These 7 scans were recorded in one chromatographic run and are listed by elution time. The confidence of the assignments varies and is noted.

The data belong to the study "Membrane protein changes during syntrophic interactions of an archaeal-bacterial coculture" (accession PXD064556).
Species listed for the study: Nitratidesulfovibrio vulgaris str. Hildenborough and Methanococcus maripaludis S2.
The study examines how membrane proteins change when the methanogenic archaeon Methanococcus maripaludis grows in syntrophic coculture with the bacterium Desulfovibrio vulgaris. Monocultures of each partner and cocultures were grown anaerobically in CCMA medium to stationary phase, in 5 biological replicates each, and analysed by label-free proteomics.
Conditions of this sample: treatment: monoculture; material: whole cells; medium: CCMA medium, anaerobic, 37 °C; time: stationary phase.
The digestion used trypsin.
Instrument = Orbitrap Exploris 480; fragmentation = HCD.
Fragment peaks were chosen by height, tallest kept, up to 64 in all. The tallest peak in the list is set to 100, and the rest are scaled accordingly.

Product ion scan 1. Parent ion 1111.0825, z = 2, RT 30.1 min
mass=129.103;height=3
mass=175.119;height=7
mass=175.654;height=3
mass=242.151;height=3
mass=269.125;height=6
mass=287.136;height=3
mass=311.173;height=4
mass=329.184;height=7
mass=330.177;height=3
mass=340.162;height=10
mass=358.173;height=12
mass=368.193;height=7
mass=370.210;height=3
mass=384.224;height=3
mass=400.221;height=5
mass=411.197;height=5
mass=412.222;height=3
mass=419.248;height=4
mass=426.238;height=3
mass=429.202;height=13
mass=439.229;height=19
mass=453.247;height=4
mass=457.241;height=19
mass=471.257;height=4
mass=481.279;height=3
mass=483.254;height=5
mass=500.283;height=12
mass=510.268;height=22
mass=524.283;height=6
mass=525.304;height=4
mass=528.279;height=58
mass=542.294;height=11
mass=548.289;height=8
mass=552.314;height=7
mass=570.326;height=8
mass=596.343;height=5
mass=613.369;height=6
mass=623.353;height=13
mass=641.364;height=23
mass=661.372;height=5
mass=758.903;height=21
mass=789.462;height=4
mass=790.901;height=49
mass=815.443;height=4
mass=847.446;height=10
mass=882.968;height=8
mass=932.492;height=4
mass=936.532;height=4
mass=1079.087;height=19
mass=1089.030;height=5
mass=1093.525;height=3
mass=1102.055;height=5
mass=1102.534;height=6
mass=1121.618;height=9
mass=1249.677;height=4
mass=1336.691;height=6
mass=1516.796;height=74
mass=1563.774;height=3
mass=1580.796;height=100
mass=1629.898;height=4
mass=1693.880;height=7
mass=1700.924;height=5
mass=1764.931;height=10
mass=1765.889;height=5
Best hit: GAASAVAIPM[Oxidation]SQGQFKIEMIR
Reliability: 99%
Theoretical neutral mass: 2220.1395 Da
Matched intensity: 80%
Protein's organism: Methanococcus maripaludis
Observed mass: 2220.150 Da
Stretches of unproven order: G1-S4, P9-S11, G13-Q14, M19-I20
Matched peaks:
y13 1580.796
y13-CH4SO 1516.796
b7 528.279
y13(2+) 790.901
b8 641.364
b7-H2O 510.268
y13-CH4SO(2+) 758.903
b6 457.241
prec-CH4SO(2+) 1079.087
b6-H2O 439.229
b8-H2O 623.353
b5 358.173
a7 500.283
b5-H2O 340.162
y14(2+) 847.446
y15 1764.931
y9 1121.618
y4 548.289
y15(2+) 882.968
y1 175.119
internal ASAV 329.184
y14 1693.880
a8 613.369
b4-H2O 269.125
y5 661.372
y15-CH4SO 1700.924
y3 419.248
y7 936.532
y16(2+) 932.492
y10 1249.677
y14-CH4SO(2+) 815.443
y6 789.462
y13-NH3 1563.774
a5 330.177
b4 287.136
internal AVA 242.151

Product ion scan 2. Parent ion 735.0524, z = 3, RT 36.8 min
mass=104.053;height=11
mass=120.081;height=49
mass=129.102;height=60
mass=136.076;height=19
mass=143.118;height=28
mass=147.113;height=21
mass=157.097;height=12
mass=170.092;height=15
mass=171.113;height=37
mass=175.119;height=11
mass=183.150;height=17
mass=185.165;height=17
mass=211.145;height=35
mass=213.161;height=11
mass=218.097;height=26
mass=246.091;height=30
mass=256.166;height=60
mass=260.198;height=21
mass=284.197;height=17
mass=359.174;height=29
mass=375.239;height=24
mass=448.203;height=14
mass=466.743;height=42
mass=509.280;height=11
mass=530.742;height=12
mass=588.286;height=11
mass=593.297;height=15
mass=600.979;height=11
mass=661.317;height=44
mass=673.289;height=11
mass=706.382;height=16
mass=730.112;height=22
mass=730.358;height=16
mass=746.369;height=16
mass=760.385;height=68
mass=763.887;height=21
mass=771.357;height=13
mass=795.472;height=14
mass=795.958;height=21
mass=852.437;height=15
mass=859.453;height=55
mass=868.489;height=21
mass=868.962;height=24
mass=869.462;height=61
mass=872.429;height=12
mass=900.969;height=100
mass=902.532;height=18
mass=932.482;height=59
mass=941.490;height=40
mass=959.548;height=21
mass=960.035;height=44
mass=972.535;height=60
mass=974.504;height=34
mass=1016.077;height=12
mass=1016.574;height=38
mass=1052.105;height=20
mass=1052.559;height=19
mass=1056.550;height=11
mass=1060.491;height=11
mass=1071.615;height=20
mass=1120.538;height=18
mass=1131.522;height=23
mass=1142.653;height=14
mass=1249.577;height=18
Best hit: VGVFPLVNKEGMPEIAM[Oxidation]DLK
Reliability: 90%
Theoretical neutral mass: 2202.1428 Da
Matched intensity: 37%
Protein's organism: Methanococcus maripaludis
Observed mass: 2202.135 Da
Stretches of unproven order: L6-V7, N8-K9, G11-M12, P13-E14, A16-D18
Matched peaks:
y16(2+) 900.969
a2 129.102
b3 256.166
y8 932.482
immonium F 120.081
y8(2+) 466.743
y17(2+) 974.504
y16-CH4SO(2+) 868.962
y2 260.198
y1 147.113
y19(2+) 1052.559
y11 1249.577
y10 1120.538
y6 706.382
y13(2+) 746.369
y15(2+) 852.437
y5 593.297
b2 157.097
immonium M 104.053
internal PEIAM[Oxidation]D 673.289
Probably mixed in: NMITGASQADAAVLVVNVDDAK, charge 3, m/z 734.71; its peaks: b2 246.091, b3 359.174, y4 448.203, b6 588.286, y6 661.317, y7 760.385, y8 859.453, y9 972.535

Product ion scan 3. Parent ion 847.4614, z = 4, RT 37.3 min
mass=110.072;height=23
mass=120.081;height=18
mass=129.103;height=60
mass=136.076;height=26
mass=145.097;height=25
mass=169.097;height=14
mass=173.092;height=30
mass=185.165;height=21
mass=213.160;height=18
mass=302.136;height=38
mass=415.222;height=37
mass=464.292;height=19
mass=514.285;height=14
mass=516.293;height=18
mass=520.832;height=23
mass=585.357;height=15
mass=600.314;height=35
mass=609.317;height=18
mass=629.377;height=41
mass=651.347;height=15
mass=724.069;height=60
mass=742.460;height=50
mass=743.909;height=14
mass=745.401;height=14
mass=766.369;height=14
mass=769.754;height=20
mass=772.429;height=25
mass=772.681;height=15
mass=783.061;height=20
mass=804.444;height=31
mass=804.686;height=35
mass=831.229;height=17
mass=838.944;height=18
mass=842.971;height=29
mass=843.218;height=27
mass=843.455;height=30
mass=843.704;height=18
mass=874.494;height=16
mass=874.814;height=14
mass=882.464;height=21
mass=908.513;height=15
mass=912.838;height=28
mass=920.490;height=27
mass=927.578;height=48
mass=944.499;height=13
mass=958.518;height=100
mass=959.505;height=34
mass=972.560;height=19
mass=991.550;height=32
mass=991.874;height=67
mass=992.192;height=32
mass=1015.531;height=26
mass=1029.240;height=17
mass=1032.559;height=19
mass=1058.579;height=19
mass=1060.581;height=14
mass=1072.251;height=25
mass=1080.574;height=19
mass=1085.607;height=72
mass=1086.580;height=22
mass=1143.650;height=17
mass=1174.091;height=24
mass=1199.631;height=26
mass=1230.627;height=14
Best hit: TAELVHDVSKHPEKEQIFEEIGKIIQNVR
Reliability: 99%
Theoretical neutral mass: 3385.7994 Da
Matched intensity: 66%
Protein's organism: Methanococcus maripaludis
Observed mass: 3385.816 Da
Stretches of unproven order: T1-A2, V8-K10, P12-E13, E15-E19, G22-K23, Q26-R29
Matched peaks:
y24(3+) 958.518
y18(2+) 1085.607
y18(3+) 724.069
y6 742.460
y8 927.578
y5 629.377
b3 302.136
b4 415.222
b11-H2O(2+) 600.314
y25(3+) 991.550
y27(4+) 804.444
b2 173.092
prec-H2O(4+) 842.971
y23(3+) 912.838
prec-NH3(4+) 843.218
b11-H2O 1199.631
a2 145.097
y27(3+) 1072.251
b20(2+) 1174.091
immonium H 110.072
y9(2+) 520.832
internal LV-CO 185.165
b23(3+) 882.464
b20(3+) 783.061
y19(3+) 769.754
y8(2+) 464.292
y16(2+) 972.560
b10 1080.574
internal LV 213.160
y4 516.293
b11(2+) 609.317
immonium F 120.081
y26(3+) 1029.240
y22(3+) 874.494
b6 651.347
y10(2+) 585.357
y15(2+) 908.513
b21(2+) 1230.627
b7 766.369
b5 514.285

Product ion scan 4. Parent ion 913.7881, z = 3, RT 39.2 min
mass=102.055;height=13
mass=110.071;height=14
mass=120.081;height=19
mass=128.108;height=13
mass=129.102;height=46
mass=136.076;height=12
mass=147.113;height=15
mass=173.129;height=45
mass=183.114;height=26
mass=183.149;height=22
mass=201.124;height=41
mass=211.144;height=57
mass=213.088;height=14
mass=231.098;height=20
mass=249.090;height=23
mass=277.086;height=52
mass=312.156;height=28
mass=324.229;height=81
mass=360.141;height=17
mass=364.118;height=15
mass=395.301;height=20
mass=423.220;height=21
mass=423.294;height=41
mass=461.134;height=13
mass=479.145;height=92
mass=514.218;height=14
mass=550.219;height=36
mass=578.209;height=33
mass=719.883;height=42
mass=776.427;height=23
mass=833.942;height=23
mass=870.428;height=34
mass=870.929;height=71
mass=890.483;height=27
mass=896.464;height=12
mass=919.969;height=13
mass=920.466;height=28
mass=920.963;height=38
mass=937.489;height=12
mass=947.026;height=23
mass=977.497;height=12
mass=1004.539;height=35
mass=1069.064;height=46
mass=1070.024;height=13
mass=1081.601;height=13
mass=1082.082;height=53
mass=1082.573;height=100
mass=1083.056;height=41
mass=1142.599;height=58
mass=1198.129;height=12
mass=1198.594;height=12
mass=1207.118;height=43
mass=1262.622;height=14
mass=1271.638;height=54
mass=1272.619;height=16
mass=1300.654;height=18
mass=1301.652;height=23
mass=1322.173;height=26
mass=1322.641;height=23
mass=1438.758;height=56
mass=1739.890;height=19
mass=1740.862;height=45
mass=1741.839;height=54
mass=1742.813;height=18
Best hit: M[Oxidation]ESDVPLIVPEVNPEHFGMLDVQK
Reliability: 90%
Theoretical neutral mass: 2738.3295 Da
Matched intensity: 26%
Protein's organism: Methanococcus maripaludis
Observed mass: 2738.342 Da
Stretches of unproven order: M1-E2, P6-I8, P10-N13, P14-H16, F17-Q23
Matched peaks:
b4 479.145
b2 277.086
y1-H2O 129.102
a5 550.219
y15(2+) 870.428
b5 578.209
y8-NH3 920.466
a2 249.090
y11 M+1 1301.652
immonium F 120.081
y11 1300.654
b3 364.118
y1 147.113
b2-CH4SO 213.088
immonium H 110.071
b5-CH4SO 514.218
b4-H2O 461.134
y16(2+) 919.969
immonium E 102.055
y8 937.489

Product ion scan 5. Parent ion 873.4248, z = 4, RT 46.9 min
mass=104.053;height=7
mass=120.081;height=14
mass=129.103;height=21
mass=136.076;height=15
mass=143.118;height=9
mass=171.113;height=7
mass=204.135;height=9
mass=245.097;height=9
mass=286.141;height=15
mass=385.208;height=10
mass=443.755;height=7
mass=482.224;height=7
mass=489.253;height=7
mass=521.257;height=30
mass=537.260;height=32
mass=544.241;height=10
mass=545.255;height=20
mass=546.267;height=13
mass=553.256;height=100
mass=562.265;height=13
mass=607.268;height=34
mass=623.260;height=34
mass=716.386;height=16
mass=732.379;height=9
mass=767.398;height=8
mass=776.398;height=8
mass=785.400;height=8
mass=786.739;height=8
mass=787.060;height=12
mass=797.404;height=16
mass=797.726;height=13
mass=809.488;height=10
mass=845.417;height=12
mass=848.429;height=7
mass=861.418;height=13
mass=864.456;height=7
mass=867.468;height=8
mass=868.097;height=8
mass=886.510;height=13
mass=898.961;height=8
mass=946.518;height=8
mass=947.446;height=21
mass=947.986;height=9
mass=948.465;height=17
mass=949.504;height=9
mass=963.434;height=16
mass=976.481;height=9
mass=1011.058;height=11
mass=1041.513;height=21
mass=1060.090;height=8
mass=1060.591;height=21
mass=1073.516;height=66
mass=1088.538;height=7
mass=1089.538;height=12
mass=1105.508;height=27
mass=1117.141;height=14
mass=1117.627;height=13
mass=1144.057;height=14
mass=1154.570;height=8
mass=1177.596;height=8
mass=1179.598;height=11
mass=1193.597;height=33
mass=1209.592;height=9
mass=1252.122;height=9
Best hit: MFGRDPKDPFSEIFKVFGMGVPM[Oxidation]EGLGGPM[Oxidation]GK
Reliability: 65%
Also possible: M[Oxidation]FGRDPKDPFSEIFKVFGM[Oxidation]GVPMEGLGGPMGK (prob. 25%)
These differ only in where the modification sits.
Protein's organism: Methanococcus maripaludis
Observed mass: 3489.670 Da
Matched peaks under the best match:
y11(2+) 553.256
b5 607.268
b21(2+) 1193.597
y11-CH4SO(2+) 521.257
y11 1105.508
b8 947.446
b18-NH3(2+) 1041.513
y1-H2O 129.103
immonium F 120.081
b20(2+) 1144.057
y9 861.418
y6 562.265
y2 204.135
y8 732.379
b16(2+) 947.986
immonium M 104.053

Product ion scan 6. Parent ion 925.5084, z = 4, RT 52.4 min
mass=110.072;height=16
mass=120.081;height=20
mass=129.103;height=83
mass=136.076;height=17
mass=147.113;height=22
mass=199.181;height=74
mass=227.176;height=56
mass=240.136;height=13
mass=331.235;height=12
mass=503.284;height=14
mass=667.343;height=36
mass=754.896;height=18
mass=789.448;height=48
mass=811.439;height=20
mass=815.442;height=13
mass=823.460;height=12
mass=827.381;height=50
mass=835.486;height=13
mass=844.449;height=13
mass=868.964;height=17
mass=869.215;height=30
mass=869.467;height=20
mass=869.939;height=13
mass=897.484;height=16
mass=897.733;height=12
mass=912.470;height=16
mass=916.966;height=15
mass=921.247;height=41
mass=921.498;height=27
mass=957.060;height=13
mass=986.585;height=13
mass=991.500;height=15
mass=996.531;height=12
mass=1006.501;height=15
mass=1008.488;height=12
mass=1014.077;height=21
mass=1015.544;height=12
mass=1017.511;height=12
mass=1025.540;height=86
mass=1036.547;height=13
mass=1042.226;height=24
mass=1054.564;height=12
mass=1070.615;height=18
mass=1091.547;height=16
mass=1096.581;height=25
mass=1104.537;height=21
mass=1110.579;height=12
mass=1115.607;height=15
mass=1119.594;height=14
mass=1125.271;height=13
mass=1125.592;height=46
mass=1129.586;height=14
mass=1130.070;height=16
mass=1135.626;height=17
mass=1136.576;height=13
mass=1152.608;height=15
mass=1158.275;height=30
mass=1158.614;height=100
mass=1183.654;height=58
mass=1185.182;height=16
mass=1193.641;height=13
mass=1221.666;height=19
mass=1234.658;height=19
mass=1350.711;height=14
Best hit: IIVSYHDFEKTPEIDELIDVVEKELKIGDIAK
Reliability: 90%
Theoretical neutral mass: 3697.9706 Da
Matched intensity: 55%
Protein's organism: Methanococcus maripaludis
Observed mass: 3698.004 Da
Stretches of unproven order: S4-E9, K10-T11, P12-E13, D15-L17, I18-D19, V20-K23, E24-I27, G28-D29, I30-A31
Matched peaks:
y30(3+) M+1 1158.614
y1-H2O 129.103
a2 199.181
y21(2+) 1183.654
b2 227.176
y21(3+) 789.448
prec-NH3(4+) 921.247
b11(2+) 667.343
y30(3+) 1158.275
y30(4+) M+1 869.215
prec-NH3(4+) M+1 921.498
y1 147.113
b9 1104.537
y18(2+) 1014.077
y30(4+) M+2 869.467
immonium F 120.081
y19(2+) 1070.615
immonium Y 136.076
y30(4+) 868.964
immonium H 110.072
b17-H2O(2+) 1006.501
y5 503.284
b19(2+) 1129.586
y29(3+) 1125.271
y15(2+) 835.486
y9 986.585
y3 331.235

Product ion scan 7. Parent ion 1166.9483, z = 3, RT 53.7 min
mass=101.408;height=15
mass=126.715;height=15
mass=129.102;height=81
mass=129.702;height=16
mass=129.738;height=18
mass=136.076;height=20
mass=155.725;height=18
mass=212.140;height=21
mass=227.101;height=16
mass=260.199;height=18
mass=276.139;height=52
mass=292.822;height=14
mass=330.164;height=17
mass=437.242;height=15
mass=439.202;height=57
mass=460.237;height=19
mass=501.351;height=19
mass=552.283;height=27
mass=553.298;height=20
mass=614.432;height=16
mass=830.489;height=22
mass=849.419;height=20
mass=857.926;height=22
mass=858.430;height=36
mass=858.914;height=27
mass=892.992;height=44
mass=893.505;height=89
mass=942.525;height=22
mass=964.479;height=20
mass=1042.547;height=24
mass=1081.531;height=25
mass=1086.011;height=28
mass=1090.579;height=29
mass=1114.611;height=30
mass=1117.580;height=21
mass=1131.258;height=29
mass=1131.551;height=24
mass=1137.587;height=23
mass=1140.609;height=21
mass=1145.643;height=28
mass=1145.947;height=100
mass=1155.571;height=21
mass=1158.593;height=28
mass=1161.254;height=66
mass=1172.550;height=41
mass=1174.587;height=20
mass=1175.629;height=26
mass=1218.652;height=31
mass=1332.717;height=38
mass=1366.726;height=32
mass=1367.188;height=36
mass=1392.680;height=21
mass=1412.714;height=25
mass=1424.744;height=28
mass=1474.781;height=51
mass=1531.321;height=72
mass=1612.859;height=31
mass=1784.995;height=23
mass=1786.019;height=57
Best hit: M[Oxidation]KYLTDDEFINTKVPEIINKMESELGALIK
Reliability: 90%
Theoretical neutral mass: 3497.8037 Da
Matched intensity: 36%
Protein's organism: Methanococcus maripaludis
Observed mass: 3497.823 Da
Stretches of unproven order: M1-K2, T5-K13, P15-I18, M21-E22, S23-E24, L25-L28, I29-K30
Matched peaks:
y1-H2O 129.102
prec-NH3(3+) 1161.254
b3 439.202
b2 276.139
y16(2+) 892.992
y12 1332.717
b14(2+) M+1 858.430
y11 1218.652
y10 1090.579
b4 552.283
y16 1784.995
y17(2+) 942.525
y8 830.489
b14(2+) 857.926
b2-CH4SO 212.140
b14-NH3(2+) 849.419
immonium Y 136.076
y2 260.199
internal LTD 330.164
y6 614.432